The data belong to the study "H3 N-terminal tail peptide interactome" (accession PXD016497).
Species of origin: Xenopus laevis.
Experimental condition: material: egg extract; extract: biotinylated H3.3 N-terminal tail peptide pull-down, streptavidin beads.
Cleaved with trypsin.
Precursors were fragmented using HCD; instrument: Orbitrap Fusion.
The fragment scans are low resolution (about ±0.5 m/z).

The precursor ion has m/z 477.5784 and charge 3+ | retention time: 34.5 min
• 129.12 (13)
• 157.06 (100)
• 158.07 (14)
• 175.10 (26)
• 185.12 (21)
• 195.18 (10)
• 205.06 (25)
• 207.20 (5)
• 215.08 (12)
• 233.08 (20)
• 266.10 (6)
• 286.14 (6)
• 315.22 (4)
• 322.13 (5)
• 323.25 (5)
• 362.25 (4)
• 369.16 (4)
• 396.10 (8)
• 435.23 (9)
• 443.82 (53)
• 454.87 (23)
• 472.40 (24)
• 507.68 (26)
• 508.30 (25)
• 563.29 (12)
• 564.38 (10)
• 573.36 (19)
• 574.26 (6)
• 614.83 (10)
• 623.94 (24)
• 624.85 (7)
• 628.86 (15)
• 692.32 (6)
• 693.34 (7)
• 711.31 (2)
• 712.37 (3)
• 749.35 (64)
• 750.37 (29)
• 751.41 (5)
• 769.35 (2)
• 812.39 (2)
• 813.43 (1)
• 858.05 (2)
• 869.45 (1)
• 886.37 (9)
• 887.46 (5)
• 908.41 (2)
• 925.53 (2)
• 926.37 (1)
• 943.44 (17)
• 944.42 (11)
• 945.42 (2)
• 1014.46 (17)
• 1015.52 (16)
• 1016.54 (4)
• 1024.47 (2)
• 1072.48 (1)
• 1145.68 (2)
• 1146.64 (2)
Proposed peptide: ALTMAGHGEQLFR, very high, 99%
Formula: C62H99N19O18S | Calculated mass: 1429.7136 Da | Mass error: -0.2 ppm | Intensity explained: 67% | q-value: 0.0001 | Order not fixed by the main ion series: A1-L2
Matched peaks: a2 or y1-18 at 157.06, y1 at 175.10, b2 at 185.12, b3 at 286.14, y8^3 at 315.22, y2 at 322.13, y3 at 435.23, y7^2 at 443.82, y8^2 at 472.40, y9^2 at 507.68, y4 at 563.29, y10^2 at 573.36, y11-18^2 at 614.83, y11^2 at 623.94, b12^2 at 628.86, y5 at 692.32, y6 at 749.35, y6+i at 750.37, y7 at 886.37, y7+i at 887.46, y8 at 943.44, y8+i at 944.42, y9 at 1014.46